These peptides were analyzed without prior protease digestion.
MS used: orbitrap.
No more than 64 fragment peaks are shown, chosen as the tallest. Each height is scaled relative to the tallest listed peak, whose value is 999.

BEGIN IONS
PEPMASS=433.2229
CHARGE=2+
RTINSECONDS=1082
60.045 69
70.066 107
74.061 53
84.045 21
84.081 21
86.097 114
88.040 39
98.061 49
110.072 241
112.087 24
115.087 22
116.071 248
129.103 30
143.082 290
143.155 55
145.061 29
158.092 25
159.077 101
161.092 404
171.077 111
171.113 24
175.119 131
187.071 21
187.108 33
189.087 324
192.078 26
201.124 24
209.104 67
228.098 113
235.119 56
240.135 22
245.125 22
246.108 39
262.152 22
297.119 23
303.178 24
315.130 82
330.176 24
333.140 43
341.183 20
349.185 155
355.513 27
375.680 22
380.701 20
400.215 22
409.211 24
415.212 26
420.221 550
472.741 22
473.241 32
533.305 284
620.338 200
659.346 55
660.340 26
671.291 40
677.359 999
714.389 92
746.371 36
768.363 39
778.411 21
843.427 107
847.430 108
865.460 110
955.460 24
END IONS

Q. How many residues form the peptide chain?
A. Length: 9 residues.

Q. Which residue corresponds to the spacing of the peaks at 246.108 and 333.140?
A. The separation is 87.032, consistent with serine (S) at residue mass 87.032.

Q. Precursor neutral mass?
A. M = (m/z − 1.00728) × 2 = 864.431 Da.

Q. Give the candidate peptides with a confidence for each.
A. STGSIASSR, 99%

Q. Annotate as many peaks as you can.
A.
ion	m/z
a1	60.05
Imm-T	74.06
Imm-L/I	86.10
Imm-R-NH3	112.09
int(GS)	145.06
y1-NH3	158.09
int(TG)	159.08
a2	161.09
b2-H2O	171.08
y1	175.12
b2	189.09
int(SI)	201.12
b3-H2O	228.10
y2-NH3	245.13
b3	246.11
y2	262.15
b4-H2O	315.13
y7-H2O++	330.18
b4	333.14
y3	349.19
y8-H2O++	380.70
y4	420.22
y5	533.31
y6	620.34
y7-H2O	659.35
y7	677.36
y8	778.41